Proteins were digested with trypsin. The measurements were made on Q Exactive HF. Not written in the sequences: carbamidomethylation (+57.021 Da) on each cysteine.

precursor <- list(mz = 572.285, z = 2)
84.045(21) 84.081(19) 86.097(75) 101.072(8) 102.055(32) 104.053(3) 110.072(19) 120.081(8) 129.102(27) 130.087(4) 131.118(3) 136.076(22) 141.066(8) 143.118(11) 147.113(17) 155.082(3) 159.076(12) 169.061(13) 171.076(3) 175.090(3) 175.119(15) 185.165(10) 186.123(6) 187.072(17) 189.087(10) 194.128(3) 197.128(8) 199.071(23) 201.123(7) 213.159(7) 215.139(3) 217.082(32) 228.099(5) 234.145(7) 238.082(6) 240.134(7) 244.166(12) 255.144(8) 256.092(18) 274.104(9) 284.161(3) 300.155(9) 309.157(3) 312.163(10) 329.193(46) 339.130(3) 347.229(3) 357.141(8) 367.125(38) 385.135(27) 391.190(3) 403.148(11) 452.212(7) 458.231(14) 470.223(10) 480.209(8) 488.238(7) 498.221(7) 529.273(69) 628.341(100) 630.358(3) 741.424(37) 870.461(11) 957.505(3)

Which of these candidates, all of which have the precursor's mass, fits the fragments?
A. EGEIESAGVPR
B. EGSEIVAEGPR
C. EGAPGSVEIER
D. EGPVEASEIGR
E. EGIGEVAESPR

The answer is EGSEIVAEGPR, option B.

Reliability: 99%
Peak identities: 628.34 y6; 86.10 imm(L/I); 529.27 y5; 329.19 y3; 741.42 y7; 217.08 int(SE); 102.06 a1; 385.14 b4-H2O; 199.07 int(SE-H2O); 84.05 imm(E-H2O); 256.09 b3-H2O; 187.07 b2; 175.12 y1; 458.23 y4; 169.06 b2-H2O; 159.08 a2; 870.46 y8; 403.15 b4; 185.17 int(IV-CO); 312.16 y3-NH3; 189.09 int(SE-CO); 274.10 b3; 300.16 int(VAE); 255.14 y2-NH3; 498.22 b5-H2O; 213.16 int(IV); 957.51 y9; 155.08 int(GP)